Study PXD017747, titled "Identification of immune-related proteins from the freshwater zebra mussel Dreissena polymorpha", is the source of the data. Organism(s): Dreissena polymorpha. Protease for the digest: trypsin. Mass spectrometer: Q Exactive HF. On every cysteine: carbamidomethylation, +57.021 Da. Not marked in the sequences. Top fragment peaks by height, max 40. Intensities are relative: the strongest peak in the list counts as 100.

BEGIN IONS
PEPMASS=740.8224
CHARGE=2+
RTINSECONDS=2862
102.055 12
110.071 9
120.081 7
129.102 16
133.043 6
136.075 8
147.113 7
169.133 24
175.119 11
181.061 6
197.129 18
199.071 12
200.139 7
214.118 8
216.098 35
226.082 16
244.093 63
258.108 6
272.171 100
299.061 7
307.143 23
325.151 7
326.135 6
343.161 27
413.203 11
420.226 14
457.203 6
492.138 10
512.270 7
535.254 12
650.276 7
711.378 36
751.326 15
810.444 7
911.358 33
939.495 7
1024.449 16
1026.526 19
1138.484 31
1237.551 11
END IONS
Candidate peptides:
1. NEVNICTDDLCK | near certain, 99%
Elemental formula: C58H97N17O24S2; Calculated mass: 1479.6334 Da; Error: -2.1 ppm; Share of listed intensity explained: 56%; Bonds covered: 10 of 11; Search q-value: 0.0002; Measured neutral mass: 1479.630 Da; Order taken from the database: N1-E2
Peaks accounted for: 102.055 E immonium | 129.102 y1-H2O | 133.043 C(cam) immonium | 147.113 y1 | 214.118 int(VN) | 216.098 a2 | 226.082 b2-H2O | 244.093 b2 | 307.143 y2 | 325.151 b3-H2O | 326.135 b3-NH3 | 343.161 b3 | 420.226 y3 | 457.203 b4 | 492.138 int(CTDD) | 535.254 y4 | 650.276 y5 | 751.326 y6 | 911.358 y7 | 1024.449 y8 | 1138.484 y9 | 1237.551 y10